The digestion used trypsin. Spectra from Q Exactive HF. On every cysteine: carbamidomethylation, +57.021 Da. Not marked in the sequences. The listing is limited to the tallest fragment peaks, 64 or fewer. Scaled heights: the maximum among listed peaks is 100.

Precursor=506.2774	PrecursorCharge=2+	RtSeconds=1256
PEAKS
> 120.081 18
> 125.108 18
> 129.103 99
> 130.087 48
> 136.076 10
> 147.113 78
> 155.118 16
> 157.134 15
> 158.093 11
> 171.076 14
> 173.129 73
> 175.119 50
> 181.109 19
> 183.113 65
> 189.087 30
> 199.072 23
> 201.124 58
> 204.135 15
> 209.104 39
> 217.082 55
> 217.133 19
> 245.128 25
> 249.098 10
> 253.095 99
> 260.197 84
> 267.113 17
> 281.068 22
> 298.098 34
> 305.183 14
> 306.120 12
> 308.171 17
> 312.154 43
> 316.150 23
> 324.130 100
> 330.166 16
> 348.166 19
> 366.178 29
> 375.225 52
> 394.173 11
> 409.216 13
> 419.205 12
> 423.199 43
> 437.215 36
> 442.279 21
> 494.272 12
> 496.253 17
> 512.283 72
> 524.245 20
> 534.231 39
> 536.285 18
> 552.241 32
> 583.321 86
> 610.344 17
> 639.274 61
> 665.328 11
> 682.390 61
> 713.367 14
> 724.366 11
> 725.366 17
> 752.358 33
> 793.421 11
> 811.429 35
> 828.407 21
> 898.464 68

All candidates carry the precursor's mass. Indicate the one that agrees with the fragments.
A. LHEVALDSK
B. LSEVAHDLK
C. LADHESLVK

B. Matched b and y ions by option: 2 for A, 11 for B and 3 for C.

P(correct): 99%
Assignments: int. AHD 324.130 | int. HD 253.095 | y1-H2O 129.103 | y5 583.321 | y2 260.197 | y1 147.113 | a2 173.129 | y4 512.283 | y8 898.464 | b2-H2O 183.113 | y6 682.390 | b2 201.124 | int. SE 217.082 | y3 375.225 | y1-NH3 130.087 | int. VAHD 423.199 | b3-H2O 312.154 | int. AH 209.104 | int. EVAH 437.215 | y7 811.429 | b7 752.358 | int. SE-CO 189.087 | int. HDL 366.178 | int. SEV 316.150 | int. SE-H2O 199.072 | int. AH-CO 181.109 | int. VAH 308.171 | b3 330.166 | y4-H2O 494.272 | a7 724.366 | y7-H2O 793.421